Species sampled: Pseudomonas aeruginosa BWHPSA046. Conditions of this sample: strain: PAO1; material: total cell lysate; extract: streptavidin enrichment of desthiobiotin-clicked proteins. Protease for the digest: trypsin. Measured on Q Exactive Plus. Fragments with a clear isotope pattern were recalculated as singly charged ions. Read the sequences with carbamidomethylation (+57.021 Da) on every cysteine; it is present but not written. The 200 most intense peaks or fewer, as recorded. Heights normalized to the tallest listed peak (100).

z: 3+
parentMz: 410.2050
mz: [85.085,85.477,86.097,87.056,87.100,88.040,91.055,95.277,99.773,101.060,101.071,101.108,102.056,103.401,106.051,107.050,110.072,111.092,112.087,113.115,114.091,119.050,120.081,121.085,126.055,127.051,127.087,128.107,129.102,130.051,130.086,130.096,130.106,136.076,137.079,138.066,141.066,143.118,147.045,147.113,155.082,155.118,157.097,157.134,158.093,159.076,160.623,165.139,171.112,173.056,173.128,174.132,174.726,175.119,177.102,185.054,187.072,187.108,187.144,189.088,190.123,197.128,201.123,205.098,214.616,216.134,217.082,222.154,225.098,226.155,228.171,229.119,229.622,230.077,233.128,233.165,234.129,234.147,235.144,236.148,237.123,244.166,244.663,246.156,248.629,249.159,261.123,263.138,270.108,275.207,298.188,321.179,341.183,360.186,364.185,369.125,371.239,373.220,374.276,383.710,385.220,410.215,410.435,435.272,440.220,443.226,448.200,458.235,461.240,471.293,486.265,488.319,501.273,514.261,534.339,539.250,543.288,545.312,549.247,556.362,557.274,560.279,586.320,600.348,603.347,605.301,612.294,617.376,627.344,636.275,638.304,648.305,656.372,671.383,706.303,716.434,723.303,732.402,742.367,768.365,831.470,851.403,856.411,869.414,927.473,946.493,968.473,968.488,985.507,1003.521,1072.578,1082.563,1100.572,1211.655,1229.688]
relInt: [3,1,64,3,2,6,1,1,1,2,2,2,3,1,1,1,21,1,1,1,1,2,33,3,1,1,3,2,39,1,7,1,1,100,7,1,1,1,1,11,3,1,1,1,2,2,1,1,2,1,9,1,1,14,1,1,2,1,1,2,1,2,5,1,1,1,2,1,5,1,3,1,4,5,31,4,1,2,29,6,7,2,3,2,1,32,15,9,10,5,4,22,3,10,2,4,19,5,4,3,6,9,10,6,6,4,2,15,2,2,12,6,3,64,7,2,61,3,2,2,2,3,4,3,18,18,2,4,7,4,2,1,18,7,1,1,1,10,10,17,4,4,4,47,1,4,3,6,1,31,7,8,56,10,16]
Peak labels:
101.11	imm K
110.07	imm H
120.08	imm F
121.09	imm F M+1
129.10	y1-H2O
130.09	y1-NH3
136.08	imm Y
137.08	imm Y M+1
147.11	y1
216.13	y2-H2O
229.62	y4++
233.13	a2
234.15	y2
261.12	b2
321.18	y3
360.19	b3
364.19	int YVT
440.22	y4-H2O
443.23	b4-H2O
448.20	int YFH
458.24	y4
461.24	b4
549.25	int TYFH
557.27	y9-H2O++
605.30	y5
768.37	y6
851.40	y7-H2O
869.41	y7
968.49	y8
Possible identities:
#1 PYVTYFHSSK, 99%
Chemical formula: C59H81N13O16 | Monoisotopic mass: 1227.5924 Da | Mass error: +0.6 ppm | Share of listed intensity explained: 36% | Cleavages seen: 8 of 9 | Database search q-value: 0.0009 | Taxon: Pseudomonas aeruginosa | Observed mass: 1227.593 Da